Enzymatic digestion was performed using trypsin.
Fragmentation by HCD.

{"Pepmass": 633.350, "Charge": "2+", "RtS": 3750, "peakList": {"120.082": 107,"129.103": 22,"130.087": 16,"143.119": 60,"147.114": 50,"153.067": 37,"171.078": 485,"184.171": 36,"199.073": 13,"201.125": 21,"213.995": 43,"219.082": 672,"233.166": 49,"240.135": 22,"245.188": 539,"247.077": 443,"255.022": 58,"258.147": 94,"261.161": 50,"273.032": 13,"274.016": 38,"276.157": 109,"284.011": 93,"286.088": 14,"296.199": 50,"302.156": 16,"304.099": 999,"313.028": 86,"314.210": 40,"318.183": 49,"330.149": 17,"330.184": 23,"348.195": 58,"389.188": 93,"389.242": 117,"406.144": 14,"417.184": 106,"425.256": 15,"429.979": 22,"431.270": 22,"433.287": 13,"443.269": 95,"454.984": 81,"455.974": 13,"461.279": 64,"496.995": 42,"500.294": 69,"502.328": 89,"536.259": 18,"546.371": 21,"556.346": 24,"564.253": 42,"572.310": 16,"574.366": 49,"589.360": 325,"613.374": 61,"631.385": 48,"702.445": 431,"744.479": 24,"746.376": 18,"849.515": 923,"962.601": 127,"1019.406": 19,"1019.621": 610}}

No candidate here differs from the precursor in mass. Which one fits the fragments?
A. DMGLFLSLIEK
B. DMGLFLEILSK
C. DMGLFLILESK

Choice A, DMGLFLSLIEK. Tally of matched b and y ions: 13 for A, 11 for B and 11 for C.

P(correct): 99%
Ion assignments: 120.082: imm(F); 129.103: y1-H2O; 130.087: y1-NH3; 147.114: y1; 201.125: int. LS; 219.082: a2; 233.166: int. LF-CO; 247.077: b2; 258.147: y2-H2O; 261.161: int. LF; 276.157: y2; 286.088: b3-H2O; 296.199: int. LSL-H2O; 302.156: int. MGL; 304.099: b3; 314.210: int. LSL; 318.183: int. GLF; 330.184: int. FLS-H2O; 348.195: int. FLS; 389.188: a4; 389.242: y3; 417.184: b4; 431.270: int. GLFL; 461.279: int. LFLS; 502.328: y4; 536.259: a5; 564.253: b5; 589.360: y5; 702.445: y6; 849.515: y7; 962.601: y8; 1019.621: y9